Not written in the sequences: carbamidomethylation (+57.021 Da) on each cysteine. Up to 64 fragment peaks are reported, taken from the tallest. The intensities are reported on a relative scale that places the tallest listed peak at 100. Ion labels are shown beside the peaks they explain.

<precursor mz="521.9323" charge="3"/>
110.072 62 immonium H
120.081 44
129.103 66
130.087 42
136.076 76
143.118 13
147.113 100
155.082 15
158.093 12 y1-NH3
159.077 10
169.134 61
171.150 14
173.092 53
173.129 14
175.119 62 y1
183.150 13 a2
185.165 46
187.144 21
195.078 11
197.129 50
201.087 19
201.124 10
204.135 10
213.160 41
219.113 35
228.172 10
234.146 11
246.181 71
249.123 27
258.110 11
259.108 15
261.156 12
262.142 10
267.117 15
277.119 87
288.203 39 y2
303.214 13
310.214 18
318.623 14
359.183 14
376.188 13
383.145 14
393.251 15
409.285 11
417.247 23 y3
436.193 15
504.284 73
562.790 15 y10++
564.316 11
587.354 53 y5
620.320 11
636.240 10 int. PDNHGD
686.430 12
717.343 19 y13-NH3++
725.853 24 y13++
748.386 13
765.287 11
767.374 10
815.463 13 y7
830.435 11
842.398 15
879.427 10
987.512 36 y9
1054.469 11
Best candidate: IPDNHGDEVGIEIR
Probability correct: 99%
Mods: none; Mass error: +4.0 ppm; Matched intensity: 22%; Bond coverage: 8 of 13; Source protein: Regulator of nonsense transcripts 1 (smg-2, O76512); Neutral mass: 1562.775 Da; Order not fixed by the main ion series: P2-N4, G6-D7, E8-V9, G10-I11

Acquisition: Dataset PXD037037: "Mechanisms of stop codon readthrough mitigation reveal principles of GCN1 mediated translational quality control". The study covers Caenorhabditis elegans and Homo sapiens. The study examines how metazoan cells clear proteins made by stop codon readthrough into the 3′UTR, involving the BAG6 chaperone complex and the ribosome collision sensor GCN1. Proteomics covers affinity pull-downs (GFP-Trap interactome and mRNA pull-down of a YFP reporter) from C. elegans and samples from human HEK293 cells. Enzymatic digestion was performed using trypsin. Peptides were fragmented with HCD and the spectra were recorded on Q Exactive HF.